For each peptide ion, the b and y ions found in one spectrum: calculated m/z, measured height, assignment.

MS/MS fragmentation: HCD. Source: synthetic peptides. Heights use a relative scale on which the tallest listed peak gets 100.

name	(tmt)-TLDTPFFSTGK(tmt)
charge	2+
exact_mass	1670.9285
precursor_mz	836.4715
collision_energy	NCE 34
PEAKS
331.218|23 b1
376.276|9 y1
433.297|16 y2
444.302|13 b2
506.787|2 y7++
534.345|12 y3
559.329|100 b3
621.377|18 y4
660.377|32 b4
757.429|1 b5
768.445|11 y5
904.498|6 b6
915.514|4 y6
1012.567|32 y7
1051.566|5 b7
1113.614|30 y8
1138.598|3 b8
1228.641|7 y9
1239.646|2 b9
1296.667|1 b10
1341.725|6 y10

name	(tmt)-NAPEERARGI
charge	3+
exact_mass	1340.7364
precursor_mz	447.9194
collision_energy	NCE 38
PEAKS
132.102|4 y1
189.123|4 y2
286.685|14 y5++
344.213|40 b1
345.224|8 y3
351.206|76 y6++
415.250|100 b2
416.262|31 y4
463.748|5 b6++
464.254|10 y8++
499.267|3 b7++
499.773|11 y9++
512.303|3 b3
605.828|1 b9++
641.346|40 b4
770.388|4 b5
927.501|1 y8

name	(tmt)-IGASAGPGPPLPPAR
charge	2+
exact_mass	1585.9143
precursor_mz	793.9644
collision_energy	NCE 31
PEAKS
175.119|13 y1
343.209|3 y3
343.254|39 b1
400.276|14 b2
440.262|43 y4
471.313|24 b3
553.346|2 y5
558.345|21 b4
629.382|26 b5
650.398|5 y6
686.403|35 b6
747.451|16 y7
783.456|2 b7
804.473|5 y8
840.478|39 b8
901.525|28 y9
937.530|4 b9
958.547|38 y10
1029.584|21 y11
1116.616|33 y12
1147.667|63 b11
1187.653|14 y13
1244.675|100 y14
1412.810|10 b14

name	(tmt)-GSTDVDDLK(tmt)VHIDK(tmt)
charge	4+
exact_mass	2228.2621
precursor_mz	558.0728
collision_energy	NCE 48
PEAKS
287.192|11 b1
371.226|6 y4++
374.224|13 b2
376.276|62 y1
475.271|14 b3
491.303|48 y2
590.298|100 b4
599.390|1 y6++
604.387|30 y3
655.932|2 y7++
689.367|7 b5
695.385|20 b9++
741.446|9 y4
744.919|2 b10++
804.394|12 b6
840.514|2 y5
919.421|24 b7
1032.505|4 b8

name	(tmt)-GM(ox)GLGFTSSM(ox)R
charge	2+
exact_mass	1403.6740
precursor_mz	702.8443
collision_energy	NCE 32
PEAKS
175.119|100 y1
287.192|43 b1
322.154|5 y2
409.186|12 y3
434.227|25 b2
491.249|18 b3
496.218|22 y4
604.333|55 b4
661.354|32 b5
801.356|27 y7
808.422|38 b6
909.470|43 b7
914.440|10 y8
971.461|30 y9
996.502|25 b8
1083.534|22 b9
1230.570|10 b10